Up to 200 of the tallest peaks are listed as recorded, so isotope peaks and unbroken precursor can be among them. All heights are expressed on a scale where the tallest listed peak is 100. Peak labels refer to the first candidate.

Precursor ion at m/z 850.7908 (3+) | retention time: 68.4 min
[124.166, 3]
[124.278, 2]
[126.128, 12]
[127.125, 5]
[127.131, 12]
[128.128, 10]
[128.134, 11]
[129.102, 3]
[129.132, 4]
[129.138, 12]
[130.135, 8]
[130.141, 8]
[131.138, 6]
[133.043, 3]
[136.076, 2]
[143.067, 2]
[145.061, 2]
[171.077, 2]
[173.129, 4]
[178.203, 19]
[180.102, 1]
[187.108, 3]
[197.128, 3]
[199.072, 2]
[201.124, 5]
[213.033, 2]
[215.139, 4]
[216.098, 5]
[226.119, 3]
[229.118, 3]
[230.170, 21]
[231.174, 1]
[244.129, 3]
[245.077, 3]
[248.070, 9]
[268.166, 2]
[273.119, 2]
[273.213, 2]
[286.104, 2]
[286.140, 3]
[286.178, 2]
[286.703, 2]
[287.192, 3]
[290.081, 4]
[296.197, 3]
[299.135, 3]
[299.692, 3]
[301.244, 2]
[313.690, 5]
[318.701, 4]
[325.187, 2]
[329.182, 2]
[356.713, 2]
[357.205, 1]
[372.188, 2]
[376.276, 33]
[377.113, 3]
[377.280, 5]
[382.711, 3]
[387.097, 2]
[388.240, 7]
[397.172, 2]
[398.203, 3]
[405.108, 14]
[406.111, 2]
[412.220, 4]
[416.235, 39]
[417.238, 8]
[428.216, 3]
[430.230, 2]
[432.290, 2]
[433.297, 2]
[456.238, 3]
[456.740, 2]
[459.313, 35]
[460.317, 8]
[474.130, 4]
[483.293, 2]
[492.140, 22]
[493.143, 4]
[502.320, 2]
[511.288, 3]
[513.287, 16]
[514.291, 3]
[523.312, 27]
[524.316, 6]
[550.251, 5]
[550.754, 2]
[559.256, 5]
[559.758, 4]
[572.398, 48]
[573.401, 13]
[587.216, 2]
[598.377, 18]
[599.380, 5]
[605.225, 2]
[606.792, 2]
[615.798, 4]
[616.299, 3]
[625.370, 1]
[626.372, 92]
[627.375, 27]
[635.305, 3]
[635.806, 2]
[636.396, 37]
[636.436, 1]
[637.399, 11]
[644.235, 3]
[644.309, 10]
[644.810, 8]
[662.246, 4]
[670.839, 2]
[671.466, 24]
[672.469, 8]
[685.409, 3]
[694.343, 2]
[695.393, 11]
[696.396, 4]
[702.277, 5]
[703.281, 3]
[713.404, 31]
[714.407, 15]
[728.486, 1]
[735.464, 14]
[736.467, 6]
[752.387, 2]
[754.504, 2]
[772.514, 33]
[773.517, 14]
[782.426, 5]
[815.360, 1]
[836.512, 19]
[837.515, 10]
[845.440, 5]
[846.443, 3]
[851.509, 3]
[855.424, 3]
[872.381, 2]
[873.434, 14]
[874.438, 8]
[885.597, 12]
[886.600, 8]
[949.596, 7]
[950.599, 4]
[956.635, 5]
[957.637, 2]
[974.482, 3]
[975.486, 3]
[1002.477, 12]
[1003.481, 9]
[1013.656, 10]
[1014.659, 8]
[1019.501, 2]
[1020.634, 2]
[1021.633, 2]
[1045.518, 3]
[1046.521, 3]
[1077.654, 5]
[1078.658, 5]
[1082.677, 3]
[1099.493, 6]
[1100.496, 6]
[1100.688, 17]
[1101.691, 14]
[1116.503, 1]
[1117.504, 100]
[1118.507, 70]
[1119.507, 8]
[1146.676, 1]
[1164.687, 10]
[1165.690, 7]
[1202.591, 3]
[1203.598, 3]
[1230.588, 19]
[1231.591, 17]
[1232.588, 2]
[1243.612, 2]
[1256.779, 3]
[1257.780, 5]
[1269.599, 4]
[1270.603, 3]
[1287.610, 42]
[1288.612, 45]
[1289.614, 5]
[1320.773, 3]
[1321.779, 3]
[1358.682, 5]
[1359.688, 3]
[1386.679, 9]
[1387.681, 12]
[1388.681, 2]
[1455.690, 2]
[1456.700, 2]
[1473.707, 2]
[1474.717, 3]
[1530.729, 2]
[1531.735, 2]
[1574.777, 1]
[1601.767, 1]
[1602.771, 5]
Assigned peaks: {"376.276": "y1 +K(+229.16)", "523.312": "y2 +M(+15.99)", "636.396": "y3 +L", "318.701": "y3²⁺", "735.464": "y4 +V", "836.512": "y5 +T", "949.596": "y6 +L", "1020.634": "y7 +A", "1077.654": "y8 +G", "1164.687": "y9 +S", "1320.773": "y11 +GV", "287.192": "b1 +(+229.16)-G", "416.235": "b2 +E", "513.287": "b3 +P", "626.372": "b4 +I", "713.404": "b5 +S", "873.434": "b6 +C(+57.02)", "1002.477": "b7 +E", "1117.504": "b8 +D", "1230.588": "b9 +L", "1287.610": "b10 +G", "1386.679": "b11 +V", "1473.707": "b12 +S", "1530.729": "b13 +G", "1601.767": "b14 +A", "459.313": "y2-CH4SO", "572.398": "y3-CH4SO", "286.703": "y3-CH4SO²⁺", "671.466": "y4-CH4SO", "772.514": "y5-CH4SO", "885.597": "y6-CH4SO", "956.635": "y7-CH4SO", "1013.656": "y8-CH4SO", "1100.688": "y9-CH4SO", "1146.676": "y9-H2O", "1256.779": "y11-CH4SO", "695.393": "b5-H2O", "855.424": "b6-H2O", "1099.493": "b8-H2O", "1269.599": "b10-H2O", "1455.690": "b12-H2O", "388.240": "a2", "598.377": "a4", "685.409": "a5", "845.440": "a6", "974.482": "a7", "1202.591": "a9", "1358.682": "a11", "145.061": "internal SG", "173.129": "internal IS-CO", "187.108": "internal VS", "197.128": "internal LT-H2O", "201.124": "internal IS", "215.139": "internal LT", "216.098": "internal SGA", "226.119": "internal GVS-H2O", "229.118": "internal DL", "244.129": "internal GVS", "245.077": "internal ED", "248.070": "internal SC(+57.02)", "268.166": "internal ALT-H2O", "286.140": "internal DLG", "286.178": "internal ALT", "290.081": "internal C(+57.02)E", "329.182": "internal SGAL", "377.113": "internal SC(+57.02)E", "387.097": "internal C(+57.02)ED-H2O", "405.108": "internal C(+57.02)ED", "492.140": "internal SC(+57.02)ED", "702.277": "internal PISC(+57.02)ED", "133.043": "C(cam) immonium", "230.170": "tag ion", "126.128": "tag reporter", "127.125": "tag reporter", "127.131": "tag reporter", "128.128": "tag reporter", "128.134": "tag reporter", "129.132": "tag reporter", "129.138": "tag reporter", "130.135": "tag reporter", "130.141": "tag reporter", "131.138": "tag reporter", "231.174": "tag ion+i", "377.280": "y1+i", "406.111": "internal C(+57.02)ED+i", "417.238": "b2+i", "460.317": "y2-CH4SO+i", "493.143": "internal SC(+57.02)ED+i", "514.291": "b3+i", "524.316": "y2+i", "573.401": "y3-CH4SO+i", "599.380": "a4+i", "627.375": "b4+i", "637.399": "y3+i", "672.469": "y4-CH4SO+i", "696.396": "b5-H2O+i", "703.281": "internal PISC(+57.02)ED+i", "714.407": "b5+i", "736.467": "y4+i", "773.517": "y5-CH4SO+i", "837.515": "y5+i", "846.443": "a6+i", "874.438": "b6+i", "886.600": "y6-CH4SO+i", "950.599": "y6+i", "957.637": "y7-CH4SO+i", "975.486": "a7+i", "1003.481": "b7+i", "1014.659": "y8-CH4SO+i", "1021.633": "y7+i", "1078.658": "y8+i", "1100.496": "b8-H2O+i", "1101.691": "y9-CH4SO+i", "1118.507": "b8+i", "1119.507": "b8+2i", "1165.690": "y9+i", "1203.598": "a9+i", "1231.591": "b9+i", "1232.588": "b9+2i", "1270.603": "b10-H2O+i", "1288.612": "b10+i", "1289.614": "b10+2i", "1321.779": "y11+i", "1359.688": "a11+i", "1387.681": "b11+i", "1388.681": "b11+2i", "1456.700": "b12-H2O+i", "1474.717": "b12+i", "1531.735": "b13+i"}
Putative peptide: (+229.16)-GEPISC(+57.02)EDLGVSGALTVLM(+15.99)K(+229.16) [secure]
PTMs: a TMT 6/10/11-plex tag on the N-terminus, carbamidomethylation on C6, oxidation on M19 and a TMT 6/10/11-plex tag on K20 | Elemental formula: C104[13C]8H190N24[15N]2O36S2 | Calculated mass: 2549.3487 Da | Error: +0.7 ppm | Bonds covered: 19 of 19 | Species: Mus musculus | Precursor neutral mass: 2549.351 Da | Residues the ladder does not order: none

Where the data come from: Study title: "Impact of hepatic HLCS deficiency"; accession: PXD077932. The sample analysed here came from Mus musculus. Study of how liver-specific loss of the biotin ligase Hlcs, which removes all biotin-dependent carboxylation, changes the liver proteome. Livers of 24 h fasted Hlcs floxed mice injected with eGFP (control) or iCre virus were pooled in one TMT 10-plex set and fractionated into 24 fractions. Sample conditions: run type: fraction series; material: liver; genotype: Hlcs floxed; time: 24 h fasted; tmt mix: eGFP-injected control and iCre-injected Hlcs liver knockout; fraction: 5. Enzyme: trypsin. Instrument: Orbitrap Fusion Lumos, HCD.